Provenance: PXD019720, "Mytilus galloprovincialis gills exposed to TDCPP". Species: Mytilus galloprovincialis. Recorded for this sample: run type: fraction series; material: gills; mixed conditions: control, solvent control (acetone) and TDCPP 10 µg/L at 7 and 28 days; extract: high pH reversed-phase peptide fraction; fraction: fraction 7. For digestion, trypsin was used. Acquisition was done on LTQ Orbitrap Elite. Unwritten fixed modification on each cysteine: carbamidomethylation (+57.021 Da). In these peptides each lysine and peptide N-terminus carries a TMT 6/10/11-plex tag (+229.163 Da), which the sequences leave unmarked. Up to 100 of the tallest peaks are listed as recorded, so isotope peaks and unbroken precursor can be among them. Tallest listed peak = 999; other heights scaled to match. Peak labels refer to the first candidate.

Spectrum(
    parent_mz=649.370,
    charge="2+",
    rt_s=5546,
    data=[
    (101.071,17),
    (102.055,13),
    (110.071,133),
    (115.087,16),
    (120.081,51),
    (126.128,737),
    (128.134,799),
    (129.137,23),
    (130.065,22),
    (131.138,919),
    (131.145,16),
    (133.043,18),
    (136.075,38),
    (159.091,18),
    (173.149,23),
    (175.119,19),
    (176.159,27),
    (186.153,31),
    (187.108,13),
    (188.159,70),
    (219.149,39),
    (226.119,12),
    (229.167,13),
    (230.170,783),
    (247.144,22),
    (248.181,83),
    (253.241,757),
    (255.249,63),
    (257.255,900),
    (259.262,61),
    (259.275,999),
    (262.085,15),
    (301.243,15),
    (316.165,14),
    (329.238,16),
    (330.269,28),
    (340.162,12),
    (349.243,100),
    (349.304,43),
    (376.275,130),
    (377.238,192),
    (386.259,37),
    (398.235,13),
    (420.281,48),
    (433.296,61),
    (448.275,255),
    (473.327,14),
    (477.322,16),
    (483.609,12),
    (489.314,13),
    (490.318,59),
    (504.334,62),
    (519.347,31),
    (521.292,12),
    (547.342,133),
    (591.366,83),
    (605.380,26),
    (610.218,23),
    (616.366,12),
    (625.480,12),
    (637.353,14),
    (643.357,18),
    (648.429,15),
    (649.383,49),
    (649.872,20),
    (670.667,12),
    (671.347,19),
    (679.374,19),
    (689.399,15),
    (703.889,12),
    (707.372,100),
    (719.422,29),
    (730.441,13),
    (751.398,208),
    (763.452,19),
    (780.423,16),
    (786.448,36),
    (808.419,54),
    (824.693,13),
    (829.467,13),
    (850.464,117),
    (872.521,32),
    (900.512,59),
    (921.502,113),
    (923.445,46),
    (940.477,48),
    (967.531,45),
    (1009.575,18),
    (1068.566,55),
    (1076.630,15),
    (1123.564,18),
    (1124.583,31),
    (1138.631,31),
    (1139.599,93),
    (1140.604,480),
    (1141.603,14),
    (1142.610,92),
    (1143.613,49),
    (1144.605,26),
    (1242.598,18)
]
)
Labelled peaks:
y1	376.275
y2	490.318
y3	591.366
y4	751.398
y5	850.464
y6	921.502
b1	377.238
b2	448.275
b3	547.342
b4	707.372
b5	808.419
a1	349.243
a2	420.281
a3	519.347
a4	679.374
a5	780.423
immonium F	120.081
immonium C(cam)	133.043
tag ion	230.170
reporter	126.128
reporter	128.134
reporter	129.137
reporter	131.138
reporter	131.145
Candidate: FAVCTNK, probability 99%
Modifications: only the fixed ones
Elemental formula: C52[13C]8H98N12[15N]2O15S
Theoretical neutral mass: 1296.7266 Da
Protein: Thioredoxin domain-containing protein (MGAL_10B068796, A0A8B6HM16)
Position in protein: 197-203
Taxon: Mytilus galloprovincialis
Measured neutral mass: 1296.725 Da
Order taken from the database: none